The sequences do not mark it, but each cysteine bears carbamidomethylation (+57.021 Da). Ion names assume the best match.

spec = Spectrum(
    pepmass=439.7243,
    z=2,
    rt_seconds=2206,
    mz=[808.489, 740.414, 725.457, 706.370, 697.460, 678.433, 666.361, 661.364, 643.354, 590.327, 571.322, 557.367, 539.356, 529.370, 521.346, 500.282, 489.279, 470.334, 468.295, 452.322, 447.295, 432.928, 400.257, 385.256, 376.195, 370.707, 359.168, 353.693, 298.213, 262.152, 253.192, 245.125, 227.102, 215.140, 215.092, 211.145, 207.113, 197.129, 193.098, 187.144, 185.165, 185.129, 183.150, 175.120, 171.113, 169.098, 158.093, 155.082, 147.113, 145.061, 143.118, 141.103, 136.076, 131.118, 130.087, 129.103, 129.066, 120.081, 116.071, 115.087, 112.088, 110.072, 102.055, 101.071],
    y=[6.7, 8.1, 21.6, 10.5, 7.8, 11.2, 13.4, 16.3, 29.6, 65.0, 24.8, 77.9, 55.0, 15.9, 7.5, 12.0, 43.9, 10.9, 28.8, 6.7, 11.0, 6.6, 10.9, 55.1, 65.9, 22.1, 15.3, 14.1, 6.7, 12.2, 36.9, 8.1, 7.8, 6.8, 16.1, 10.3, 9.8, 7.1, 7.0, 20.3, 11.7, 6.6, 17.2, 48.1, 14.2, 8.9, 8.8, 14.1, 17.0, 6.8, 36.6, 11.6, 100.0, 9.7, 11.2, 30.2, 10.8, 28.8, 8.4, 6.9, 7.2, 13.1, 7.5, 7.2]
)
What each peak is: 175.12 y1 +R, 385.26 y3 +PL, 500.28 y4 +D, 571.32 y5 +A, 145.06 b2 +SG, 158.09 y1-NH3, 112.09 imm(R-NH3), 136.08 imm(Y)
Sequences that fit:
* SGYADPLR: very high
Calculated monoisotopic mass: 877.4294 Da
Precursor mass error: +5.3 ppm
Share of listed intensity explained: 21%
Cleavages seen: 5 of 7
From protein: Homeobox protein Hox-B6 (HOXB6, P17509)
Neutral mass: 877.434 Da

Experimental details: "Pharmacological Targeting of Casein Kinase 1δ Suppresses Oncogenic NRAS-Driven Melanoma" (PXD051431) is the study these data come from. The sample derives from Homo sapiens. For digestion, trypsin was used. Fragmentation by HCD; spectra measured on Q Exactive.